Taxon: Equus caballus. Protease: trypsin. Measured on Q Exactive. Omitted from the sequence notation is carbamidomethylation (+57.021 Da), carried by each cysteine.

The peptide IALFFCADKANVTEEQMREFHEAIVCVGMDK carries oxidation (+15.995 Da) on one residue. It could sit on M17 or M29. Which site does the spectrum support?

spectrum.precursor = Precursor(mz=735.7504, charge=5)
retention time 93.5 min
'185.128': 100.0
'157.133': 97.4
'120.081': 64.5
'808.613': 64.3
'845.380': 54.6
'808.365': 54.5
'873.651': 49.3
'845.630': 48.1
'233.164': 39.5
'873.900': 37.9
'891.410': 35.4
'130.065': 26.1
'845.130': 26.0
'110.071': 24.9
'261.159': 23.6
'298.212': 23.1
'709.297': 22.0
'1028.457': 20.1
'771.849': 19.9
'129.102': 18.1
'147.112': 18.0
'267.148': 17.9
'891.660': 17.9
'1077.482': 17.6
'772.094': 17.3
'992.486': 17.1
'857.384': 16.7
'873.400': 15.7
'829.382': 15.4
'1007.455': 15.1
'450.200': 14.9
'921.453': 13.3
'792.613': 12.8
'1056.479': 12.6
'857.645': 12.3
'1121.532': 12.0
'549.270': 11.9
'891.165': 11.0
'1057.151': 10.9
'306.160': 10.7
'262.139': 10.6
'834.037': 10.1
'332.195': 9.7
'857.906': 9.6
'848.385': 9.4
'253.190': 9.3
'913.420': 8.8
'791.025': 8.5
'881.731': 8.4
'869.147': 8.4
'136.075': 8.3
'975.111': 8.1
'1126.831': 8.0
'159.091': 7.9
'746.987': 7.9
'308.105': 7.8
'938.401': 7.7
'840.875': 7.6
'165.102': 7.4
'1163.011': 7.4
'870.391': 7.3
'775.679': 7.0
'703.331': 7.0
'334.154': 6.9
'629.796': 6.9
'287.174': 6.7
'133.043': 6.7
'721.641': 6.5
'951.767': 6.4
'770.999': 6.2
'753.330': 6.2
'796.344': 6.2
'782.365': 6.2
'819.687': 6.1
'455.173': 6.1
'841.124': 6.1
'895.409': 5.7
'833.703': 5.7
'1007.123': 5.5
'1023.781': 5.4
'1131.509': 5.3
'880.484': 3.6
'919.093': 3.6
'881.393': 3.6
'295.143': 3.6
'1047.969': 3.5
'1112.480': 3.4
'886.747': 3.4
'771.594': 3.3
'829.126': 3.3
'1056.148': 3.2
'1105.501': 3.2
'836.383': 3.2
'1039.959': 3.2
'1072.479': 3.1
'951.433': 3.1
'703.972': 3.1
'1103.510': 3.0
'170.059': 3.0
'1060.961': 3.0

y6 at 709.297, y7 at 808.365 and y9 at 992.486: consistent with M17, not with M29. Site = M17; peptide = IALFFCADKANVTEEQM[+15.9949]REFHEAIVCVGMDK.

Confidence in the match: secure, 99%
Assignments:
m/z 147.112: y1
m/z 262.139: y2
m/z 450.200: y4
m/z 549.270: y5
m/z 709.297: y6
m/z 808.365: y7
m/z 921.453: y8
m/z 992.486: y9
m/z 1121.532: y10
m/z 629.796: y11++
m/z 703.331: y12++
m/z 1047.969: y17++
m/z 1112.480: y18++
m/z 1163.011: y19++
m/z 775.679: y19+++
m/z 870.391: y22+++
m/z 951.433: y24+++
m/z 975.111: y25+++
m/z 1028.457: y26+++
m/z 1077.482: y27+++
m/z 185.128: b2
m/z 298.212: b3
m/z 129.102: y1-H2O
m/z 1103.510: y10-H2O
m/z 157.133: a2
m/z 332.195: int ALF
m/z 455.173: int FFC
m/z 110.071: imm(H)
m/z 120.081: imm(F)
m/z 133.043: imm(C(cam))
m/z 951.767: y24+++ M+1